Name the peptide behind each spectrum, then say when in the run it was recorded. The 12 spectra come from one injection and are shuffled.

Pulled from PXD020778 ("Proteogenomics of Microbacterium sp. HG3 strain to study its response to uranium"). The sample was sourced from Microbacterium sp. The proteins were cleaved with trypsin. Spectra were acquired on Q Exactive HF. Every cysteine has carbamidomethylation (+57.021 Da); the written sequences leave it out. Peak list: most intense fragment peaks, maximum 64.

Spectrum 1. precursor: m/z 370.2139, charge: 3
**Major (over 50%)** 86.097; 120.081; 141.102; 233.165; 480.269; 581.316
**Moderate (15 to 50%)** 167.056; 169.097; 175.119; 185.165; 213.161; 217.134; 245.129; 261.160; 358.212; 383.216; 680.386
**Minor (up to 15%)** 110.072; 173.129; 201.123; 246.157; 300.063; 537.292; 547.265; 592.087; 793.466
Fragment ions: imm(L/I) at 86.097, imm(H) at 110.072, imm(F) at 120.081, a2+ at 141.102, b2+ at 169.097, int(VT-CO) at 173.129, y1+ at 175.119, int(LV-CO) at 185.165, int(VT) at 201.123, int(LV) at 213.161, int(PF-CO) at 217.134, int(FL-CO) at 233.165, int(PF) at 245.129, y2+ at 246.157, int(FL) at 261.160, int(PFL) at 358.212, y3+ at 383.216, y4+ at 480.269, y5+ at 581.316, y6+ at 680.386, y7+ at 793.466
Proposed sequence: APFLVTPHAR (0.99)
tR = 27.5 min

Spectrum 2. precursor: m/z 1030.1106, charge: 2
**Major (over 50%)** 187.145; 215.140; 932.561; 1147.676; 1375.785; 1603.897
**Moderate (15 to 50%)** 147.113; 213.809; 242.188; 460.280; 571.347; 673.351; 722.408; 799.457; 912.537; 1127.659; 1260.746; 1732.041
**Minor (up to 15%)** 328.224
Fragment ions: y1+ at 147.113, a2+ at 187.145, b2+ at 215.140, y2-H2O+ at 242.188, b3+ at 328.224, y4+ at 460.280, b5+ at 571.347, y6+ at 722.408, b7+ at 799.457, b8+ at 912.537, b10+ at 1127.659, y10+ at 1147.676, y11+ at 1260.746, y12+ at 1375.785, y14+ at 1603.897
Proposed sequence: TLIKDLDISKPIYVEAIK (0.99)
tR = 69.3 min

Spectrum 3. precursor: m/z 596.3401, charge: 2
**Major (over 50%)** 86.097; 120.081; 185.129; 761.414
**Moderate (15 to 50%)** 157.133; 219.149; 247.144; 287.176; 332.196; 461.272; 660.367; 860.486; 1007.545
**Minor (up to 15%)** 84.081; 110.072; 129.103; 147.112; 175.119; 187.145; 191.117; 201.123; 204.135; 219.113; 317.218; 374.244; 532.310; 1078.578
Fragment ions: imm(K-NH3) at 84.081, imm(L/I) at 86.097, imm(F) at 120.081, y1-H2O+ at 129.103, y1+ at 147.112, a2+ at 157.133, b2+ at 185.129, int(AF-CO) at 191.117, int(VT) at 201.123, y2+ at 204.135, int(AF) at 219.113, int(FV-CO) at 219.149, int(FV) at 247.144, y3+ at 317.218, b3+ at 332.196, y4+ at 374.244, y5+ at 461.272, b5+ at 532.310, b7+ at 660.367, y9+ at 761.414, y10+ at 860.486, y11+ at 1007.545, y12+ at 1078.578
Proposed sequence: IAFVTGAASGIGK (0.99)
tR = 52.2 min

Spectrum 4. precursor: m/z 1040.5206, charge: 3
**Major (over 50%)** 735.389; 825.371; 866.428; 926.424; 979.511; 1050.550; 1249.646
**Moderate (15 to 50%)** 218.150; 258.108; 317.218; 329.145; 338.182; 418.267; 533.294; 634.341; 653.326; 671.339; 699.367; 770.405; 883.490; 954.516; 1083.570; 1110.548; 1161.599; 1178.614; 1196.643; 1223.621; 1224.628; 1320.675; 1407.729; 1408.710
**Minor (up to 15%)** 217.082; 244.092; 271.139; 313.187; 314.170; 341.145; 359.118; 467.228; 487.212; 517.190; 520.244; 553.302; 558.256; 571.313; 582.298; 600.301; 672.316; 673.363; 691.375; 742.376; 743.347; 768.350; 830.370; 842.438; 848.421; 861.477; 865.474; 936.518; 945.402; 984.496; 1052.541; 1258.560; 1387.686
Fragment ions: int(ES) at 217.082, y2+ at 218.150, int(ADG) at 244.092, int(EQ) at 258.108, int(AAQ) at 271.139, int(QAI) at 313.187, int(IAE) at 314.170, y3+ at 317.218, int(EQA) at 329.145, int(DGGE) at 359.118, y4+ at 418.267, y5+ at 533.294, b6-H2O+ at 553.302, b6+ at 571.313, y6+ at 634.341, b7+ at 699.367, y7+ at 735.389, b8+ at 770.405, y8-H2O+ at 848.421, b9-H2O+ at 865.474, y8+ at 866.428, b9+ at 883.490, b10-H2O+ at 936.518, b10+ at 954.516, y9+ at 979.511, y10+ at 1050.550, b11+ at 1083.570, y11+ at 1178.614, b12+ at 1196.643, y12+ at 1249.646, y13+ at 1320.675, y14+ at 1407.729
Proposed sequence: VLAGTEQAIAELSADGGESAAQAIMTTDTVAK (0.99)
Probably co-isolated: GIPLHELTPTTGSLEDAYLALTGDSVEYR (3+, m/z 1040.19): y2+ at 338.182, y3+ at 467.228, y5+ at 653.326, y6+ at 768.350, y7+ at 825.371, b8+ at 861.477, y8+ at 926.424, y10+ at 1110.548, y11+ at 1223.621
tR = 106.1 min

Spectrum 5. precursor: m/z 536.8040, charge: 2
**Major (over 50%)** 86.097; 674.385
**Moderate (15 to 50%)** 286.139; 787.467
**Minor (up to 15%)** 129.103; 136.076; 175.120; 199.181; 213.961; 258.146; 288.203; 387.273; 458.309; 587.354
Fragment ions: imm(L/I) at 86.097, y1+ at 175.120, a3+ at 258.146, b3+ at 286.139, y2+ at 288.203, y3+ at 387.273, y4+ at 458.309, y5+ at 587.354, y6+ at 674.385, y7+ at 787.467
Proposed sequence: GDLLSEAVLR (0.99)
tR = 68.2 min

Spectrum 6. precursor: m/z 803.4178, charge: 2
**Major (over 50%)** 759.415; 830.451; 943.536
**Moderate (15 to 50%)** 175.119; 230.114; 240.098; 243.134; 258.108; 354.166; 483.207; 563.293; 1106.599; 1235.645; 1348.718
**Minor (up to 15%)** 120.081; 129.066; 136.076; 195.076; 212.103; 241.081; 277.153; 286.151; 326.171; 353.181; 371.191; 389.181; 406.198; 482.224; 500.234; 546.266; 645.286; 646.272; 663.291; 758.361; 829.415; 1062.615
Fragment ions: imm(Y) at 136.076, y1+ at 175.119, a2+ at 230.114, b2-H2O+ at 240.098, b2-NH3+ at 241.081, int(EI) at 243.134, b2+ at 258.108, int(YL) at 277.153, y2-NH3+ at 286.151, b3-H2O+ at 353.181, b3-NH3+ at 354.166, b3+ at 371.191, int(PYQ) at 389.181, int(IEY) at 406.198, b4-H2O+ at 482.224, b4-NH3+ at 483.207, b4+ at 500.234, y4-NH3+ at 546.266, y4+ at 563.293, b5-H2O+ at 645.286, b5-NH3+ at 646.272, y6+ at 759.415, b7-H2O+ at 829.415, y7+ at 830.451, y8+ at 943.536, y9+ at 1106.599, y10+ at 1235.645, y11+ at 1348.718
Proposed sequence: QEIEYLAPVPYQR (0.99)
tR = 65.1 min

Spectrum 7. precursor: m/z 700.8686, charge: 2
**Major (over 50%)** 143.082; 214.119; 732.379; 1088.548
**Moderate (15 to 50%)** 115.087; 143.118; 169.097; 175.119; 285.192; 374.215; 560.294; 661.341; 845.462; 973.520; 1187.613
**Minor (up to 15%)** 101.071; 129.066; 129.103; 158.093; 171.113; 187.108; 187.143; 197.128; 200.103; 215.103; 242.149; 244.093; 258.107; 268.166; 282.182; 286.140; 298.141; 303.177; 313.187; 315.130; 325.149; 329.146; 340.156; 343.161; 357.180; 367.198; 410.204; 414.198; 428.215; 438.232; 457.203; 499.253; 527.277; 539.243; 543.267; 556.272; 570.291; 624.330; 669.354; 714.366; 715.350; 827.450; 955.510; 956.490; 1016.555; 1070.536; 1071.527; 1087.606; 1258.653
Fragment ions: imm(Q) at 101.071, a2+ at 115.087, b2+ at 143.082, int(AV-CO) at 143.118, y1-NH3+ at 158.093, int(AV) at 171.113, y1+ at 175.119, int(VD-CO) at 187.108, int(AQ) at 200.103, b3+ at 214.119, int(VD) at 215.103, int(QL) at 242.149, int(DQ) at 244.093, a4+ at 285.192, int(AVD) at 286.140, y2+ at 303.177, b4+ at 313.187, int(VDQ) at 343.161, y3+ at 374.215, b5-H2O+ at 410.204, int(AVDQ) at 414.198, b5+ at 428.215, b6-NH3+ at 539.243, y4-NH3+ at 543.267, b6+ at 556.272, y4+ at 560.294, y5+ at 661.341, b7+ at 669.354, y6-H2O+ at 714.366, y6-NH3+ at 715.350, y6+ at 732.379, y7-H2O+ at 827.450, y7+ at 845.462, y8-H2O+ at 955.510, y8-NH3+ at 956.490, y8+ at 973.520, y9-H2O+ at 1070.536, y9-NH3+ at 1071.527, y9+ at 1088.548, y10+ at 1187.613, y11+ at 1258.653
Proposed sequence: AAAVDQLATWAQR (0.99)
tR = 63.6 min

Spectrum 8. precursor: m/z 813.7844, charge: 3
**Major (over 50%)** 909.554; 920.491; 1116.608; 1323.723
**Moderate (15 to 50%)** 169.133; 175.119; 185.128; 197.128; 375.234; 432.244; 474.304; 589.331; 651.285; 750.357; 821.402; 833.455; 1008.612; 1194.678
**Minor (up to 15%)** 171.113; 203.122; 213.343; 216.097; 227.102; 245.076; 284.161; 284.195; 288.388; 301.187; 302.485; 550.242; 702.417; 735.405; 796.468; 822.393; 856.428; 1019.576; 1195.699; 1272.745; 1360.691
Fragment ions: int(PV-CO) at 169.133, int(VA) at 171.113, y1+ at 175.119, b2+ at 185.128, int(PV) at 197.128, int(EP) at 227.102, int(DE) at 245.076, int(PVS) at 284.161, int(LVA) at 284.195, y3+ at 375.234, y4+ at 474.304, y5+ at 589.331, y6+ at 702.417, b8+ at 796.468, y7+ at 833.455, b9+ at 909.554, y8+ at 920.491, b10+ at 1008.612, y10+ at 1116.608, b12+ at 1194.678, b13+ at 1323.723, y12+ at 1360.691
Proposed sequence: ALASRPSLLVADEPVSMLDVSIR (0.99)
tR = 88.8 min

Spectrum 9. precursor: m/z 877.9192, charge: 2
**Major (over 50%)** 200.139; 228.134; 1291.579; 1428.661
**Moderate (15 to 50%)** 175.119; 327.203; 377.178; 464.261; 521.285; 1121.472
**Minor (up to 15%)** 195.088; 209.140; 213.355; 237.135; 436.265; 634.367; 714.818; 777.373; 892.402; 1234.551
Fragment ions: y1+ at 175.119, int(HG) at 195.088, a2+ at 200.139, int(VH-CO) at 209.140, b2+ at 228.134, int(VH) at 237.135, b3+ at 327.203, y3+ at 377.178, a4+ at 436.265, b4+ at 464.261, b5+ at 521.285, b6+ at 634.367, y13++ at 714.818, y7+ at 777.373, y8+ at 892.402, y10+ at 1121.472, y11+ at 1234.551, y12+ at 1291.579
Proposed sequence: NIVHGINDDTIADSDR (0.99)
tR = 33.2 min

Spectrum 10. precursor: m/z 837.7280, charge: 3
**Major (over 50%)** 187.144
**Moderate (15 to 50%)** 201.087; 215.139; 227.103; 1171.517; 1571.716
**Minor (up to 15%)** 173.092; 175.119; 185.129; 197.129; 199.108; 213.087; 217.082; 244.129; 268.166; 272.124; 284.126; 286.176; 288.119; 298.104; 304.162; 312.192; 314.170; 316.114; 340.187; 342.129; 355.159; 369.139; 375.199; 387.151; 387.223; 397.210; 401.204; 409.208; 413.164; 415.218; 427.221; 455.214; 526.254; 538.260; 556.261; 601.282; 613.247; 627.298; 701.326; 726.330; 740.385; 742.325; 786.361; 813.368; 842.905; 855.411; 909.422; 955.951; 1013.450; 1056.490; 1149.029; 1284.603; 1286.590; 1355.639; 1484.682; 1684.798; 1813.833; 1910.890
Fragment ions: int(AE-CO) at 173.092, y1+ at 175.119, int(IA) at 185.129, a2+ at 187.144, b2-H2O+ at 197.129, int(PE-CO) at 199.108, int(AE) at 201.087, int(DP) at 213.087, b2+ at 215.139, int(SE) at 217.082, int(PE) at 227.103, b3-H2O+ at 268.166, int(AEA) at 272.124, int(ADP) at 284.126, b3+ at 286.176, int(SEA) at 288.119, int(EAD-H2O) at 298.104, y2+ at 304.162, int(IAE) at 314.170, int(EAD) at 316.114, int(PEI) at 340.187, int(DPE) at 342.129, y3+ at 375.199, int(AEAD) at 387.151, a4+ at 387.223, b4-H2O+ at 397.210, int(ISEA) at 401.204, int(EADP) at 413.164, b4+ at 415.218, int(PEIS) at 427.221, y7++ at 455.214, y4+ at 538.260, int(PEISE) at 556.261, b6+ at 601.282, int(PEISEA) at 627.298, y5+ at 701.326, y13++ at 786.361, y14++ at 842.905, y7+ at 909.422, y16++ at 955.951, y8+ at 1056.490, y20++ at 1149.029, y9+ at 1171.517, y10+ at 1284.603, y11+ at 1355.639, y12+ at 1484.682, y13+ at 1571.716, y14+ at 1684.798, y15+ at 1813.833, y16+ at 1910.890
Proposed sequence: TIAEADPEISEAIDFAHYYAER (0.99)
tR = 97.0 min

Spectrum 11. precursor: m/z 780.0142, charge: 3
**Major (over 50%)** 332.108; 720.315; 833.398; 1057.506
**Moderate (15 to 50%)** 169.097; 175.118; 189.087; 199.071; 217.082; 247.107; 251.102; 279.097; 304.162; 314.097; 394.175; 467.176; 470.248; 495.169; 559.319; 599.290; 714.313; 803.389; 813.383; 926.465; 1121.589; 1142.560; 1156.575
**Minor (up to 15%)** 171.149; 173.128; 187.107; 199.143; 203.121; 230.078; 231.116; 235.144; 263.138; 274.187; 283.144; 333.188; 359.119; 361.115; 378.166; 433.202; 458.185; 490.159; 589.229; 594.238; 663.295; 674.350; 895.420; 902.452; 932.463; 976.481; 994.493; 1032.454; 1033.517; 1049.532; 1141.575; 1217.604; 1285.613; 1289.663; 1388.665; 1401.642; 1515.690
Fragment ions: int(VV-CO) at 171.149, y1+ at 175.118, a2+ at 189.087, b2-H2O+ at 199.071, int(VV) at 199.143, int(VM-CO) at 203.121, b2+ at 217.082, int(ND) at 230.078, int(VM) at 231.116, int(YV-CO) at 235.144, int(DY-CO) at 251.102, int(YV) at 263.138, int(DY) at 279.097, b3-H2O+ at 314.097, b3+ at 332.108, y3+ at 333.188, int(NDE) at 359.119, int(MND) at 361.115, int(DYV) at 378.166, int(NDEV) at 458.185, a4+ at 467.176, y4+ at 470.248, int(MNDE) at 490.159, b4+ at 495.169, b5+ at 594.238, y5+ at 599.290, y6+ at 714.313, y7+ at 813.383, y8+ at 926.465, y9+ at 1057.506, y10+ at 1156.575, y11+ at 1285.613
Proposed sequence: DTDYVVMNDEVMIVDEHTGR (0.99)
Probably co-isolated: VSGDLQHASVFYTVLGTEEER (3+, m/z 779.71): b2+ at 187.107, y2+ at 304.162, y3+ at 433.202, y5+ at 663.295, y6+ at 720.315, y7+ at 833.398, b9+ at 895.420, y8+ at 932.463, b10+ at 994.493, y9+ at 1033.517
tR = 75.9 min

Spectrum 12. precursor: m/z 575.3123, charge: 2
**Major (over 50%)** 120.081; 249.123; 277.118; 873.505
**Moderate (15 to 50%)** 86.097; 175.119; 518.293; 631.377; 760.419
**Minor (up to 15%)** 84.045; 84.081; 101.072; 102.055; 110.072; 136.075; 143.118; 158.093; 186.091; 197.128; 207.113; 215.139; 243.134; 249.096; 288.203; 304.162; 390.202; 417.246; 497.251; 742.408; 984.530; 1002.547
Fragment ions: imm(E-H2O) at 84.045, imm(L/I) at 86.097, imm(E) at 102.055, imm(F) at 120.081, y1-NH3+ at 158.093, y1+ at 175.119, int(LT-H2O) at 197.128, int(LT) at 215.139, int(EL) at 243.134, a2+ at 249.123, b2+ at 277.118, y2+ at 304.162, b3+ at 390.202, y3+ at 417.246, y4+ at 518.293, y5+ at 631.377, y6-H2O+ at 742.408, y6+ at 760.419, y7+ at 873.505, y8-H2O+ at 984.530, y8+ at 1002.547
Proposed sequence: FELELTIER (0.99)
tR = 76.6 min